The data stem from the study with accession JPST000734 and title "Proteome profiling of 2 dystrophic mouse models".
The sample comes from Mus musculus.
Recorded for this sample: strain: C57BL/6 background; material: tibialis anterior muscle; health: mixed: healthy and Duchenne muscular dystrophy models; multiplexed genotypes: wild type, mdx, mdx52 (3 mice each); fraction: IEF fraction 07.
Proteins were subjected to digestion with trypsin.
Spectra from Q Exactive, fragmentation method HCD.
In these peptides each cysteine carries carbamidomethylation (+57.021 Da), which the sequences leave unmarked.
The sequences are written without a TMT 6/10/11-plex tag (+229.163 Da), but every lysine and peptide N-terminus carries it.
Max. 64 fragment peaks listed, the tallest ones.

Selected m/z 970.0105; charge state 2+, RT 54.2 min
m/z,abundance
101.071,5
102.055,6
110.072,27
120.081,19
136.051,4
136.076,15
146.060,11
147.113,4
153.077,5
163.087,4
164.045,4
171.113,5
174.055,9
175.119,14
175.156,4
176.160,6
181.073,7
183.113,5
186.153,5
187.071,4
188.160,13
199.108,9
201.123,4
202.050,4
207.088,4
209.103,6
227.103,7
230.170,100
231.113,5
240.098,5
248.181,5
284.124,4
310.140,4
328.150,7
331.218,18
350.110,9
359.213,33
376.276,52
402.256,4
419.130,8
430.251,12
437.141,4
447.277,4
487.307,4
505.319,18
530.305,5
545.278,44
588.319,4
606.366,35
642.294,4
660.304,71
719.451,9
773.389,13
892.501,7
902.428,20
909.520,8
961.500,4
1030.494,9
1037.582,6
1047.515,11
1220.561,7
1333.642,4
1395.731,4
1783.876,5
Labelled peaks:
mz,ion
101.071,imm(Q)
102.055,imm(E)
187.071,internal-AD
230.170,intact tag
331.218,a1
359.213,b1
376.276,y1
402.256,a2
430.251,b2
487.307,y2-18
505.319,y2
545.278,b3
606.366,y3
642.294,b4-18
660.304,b4
719.451,y4
773.389,b5
892.501,y5-17
902.428,b6
909.520,y5
961.500,p-17^2
1030.494,b7
1037.582,y6
1220.561,b8
1333.642,b9
Best candidate: EADDLEQW(+3.99)ITEK - 0.90
Molecular formula: C79[13C]8H137N17[15N]2O30
Calculated mass: 1937.9988 Da
Mass error: +4.0 ppm
Explained intensity: 64%
Protein: Spectrin beta chain, erythrocytic (Sptb, P15508)
Organism: Mus musculus
Residues whose order the peaks leave open: none